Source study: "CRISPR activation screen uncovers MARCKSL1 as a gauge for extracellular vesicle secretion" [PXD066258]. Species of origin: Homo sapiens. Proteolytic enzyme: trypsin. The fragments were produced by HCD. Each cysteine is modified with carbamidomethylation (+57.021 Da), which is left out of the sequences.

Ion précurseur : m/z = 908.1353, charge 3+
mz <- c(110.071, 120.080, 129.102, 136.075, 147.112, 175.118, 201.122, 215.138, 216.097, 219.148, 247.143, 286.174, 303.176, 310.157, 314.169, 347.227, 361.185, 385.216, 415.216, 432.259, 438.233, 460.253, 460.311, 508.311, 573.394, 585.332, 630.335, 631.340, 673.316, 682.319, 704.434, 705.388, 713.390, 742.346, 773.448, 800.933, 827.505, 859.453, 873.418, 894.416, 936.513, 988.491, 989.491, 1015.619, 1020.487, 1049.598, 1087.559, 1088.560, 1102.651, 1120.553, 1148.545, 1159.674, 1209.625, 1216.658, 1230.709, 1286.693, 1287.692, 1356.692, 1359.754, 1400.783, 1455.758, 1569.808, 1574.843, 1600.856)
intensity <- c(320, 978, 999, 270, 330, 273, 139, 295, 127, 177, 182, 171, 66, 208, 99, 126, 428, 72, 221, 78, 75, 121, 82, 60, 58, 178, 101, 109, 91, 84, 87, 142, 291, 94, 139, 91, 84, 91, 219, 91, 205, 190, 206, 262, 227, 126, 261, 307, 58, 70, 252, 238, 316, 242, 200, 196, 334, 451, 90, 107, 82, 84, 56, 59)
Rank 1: RVESIQCFQNTEAGSPTIMLLSLK 0.99
PTMs: only the fixed ones | Molecular formula: C117H196N32O38S2 | Monoisotopic mass: 2721.3830 Da | Error: +0.4 ppm | Matched intensity: 42% | Backbone bonds with an ion: 16 of 23 | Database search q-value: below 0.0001 | Protein: Helicase-like transcription factor (HLTF, Q14527) | Position in protein: 890-913 | Residues whose order the peaks leave open: R1-E3, S4-I5, N10-T11, P16-I18, S22-L23
Annotation: b2-NH3++ (120.080) | y1-H2O (129.102) | y1 (147.112) | int(AGS) (216.097) | y3 (347.227) | b3 (385.216) | y4 (460.311) | y9++ (508.311) | y5 (573.394) | b5 (585.332) | b11-H2O++ (673.316) | b11++ (682.319) | y6 (704.434) | b6 (713.390) | b7 (873.418) | y9 (1015.619) | b8 (1020.487) | y10 (1102.651) | a9 (1120.553) | b9 (1148.545) | y11 (1159.674) | y12 (1230.709) | y13 (1359.754) | y15 (1574.843)